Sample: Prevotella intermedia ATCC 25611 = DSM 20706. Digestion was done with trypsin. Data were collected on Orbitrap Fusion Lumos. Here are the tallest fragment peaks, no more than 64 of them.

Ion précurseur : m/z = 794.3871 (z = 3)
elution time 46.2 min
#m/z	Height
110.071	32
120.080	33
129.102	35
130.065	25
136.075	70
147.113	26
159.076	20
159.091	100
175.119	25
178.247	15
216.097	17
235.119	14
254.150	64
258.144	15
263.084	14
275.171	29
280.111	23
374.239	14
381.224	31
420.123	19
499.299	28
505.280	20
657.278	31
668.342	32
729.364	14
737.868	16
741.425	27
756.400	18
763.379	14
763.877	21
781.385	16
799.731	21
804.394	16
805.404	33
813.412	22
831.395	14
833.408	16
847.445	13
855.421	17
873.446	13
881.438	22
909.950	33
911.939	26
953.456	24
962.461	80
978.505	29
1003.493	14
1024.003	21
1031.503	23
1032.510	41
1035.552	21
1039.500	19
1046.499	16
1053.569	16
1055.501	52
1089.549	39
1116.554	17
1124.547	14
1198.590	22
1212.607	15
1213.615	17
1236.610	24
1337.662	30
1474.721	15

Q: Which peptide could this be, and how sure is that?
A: GTLWTNFSHTFGNLHYMVGAK
Est. probability: 99%

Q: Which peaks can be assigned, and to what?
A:
110.071,H immonium
120.080,F immonium
129.102,y_1-H2O
136.075,Y immonium
147.113,y_1
159.076,b_2
159.091,W immonium
216.097,int. TN
254.150,b_3-H2O
258.144,y_3-NH3
275.171,y_3
374.239,y_4
505.280,y_5
668.342,y_6
737.868,y_13++
781.385,y_14++
805.404,y_7
911.939,y_16++
953.456,y_17-H2O++
962.461,y_17++
1046.499,y_18-H2O++
1055.501,y_18++
1089.549,y_10
1236.610,y_11
1337.662,y_12
1474.721,y_13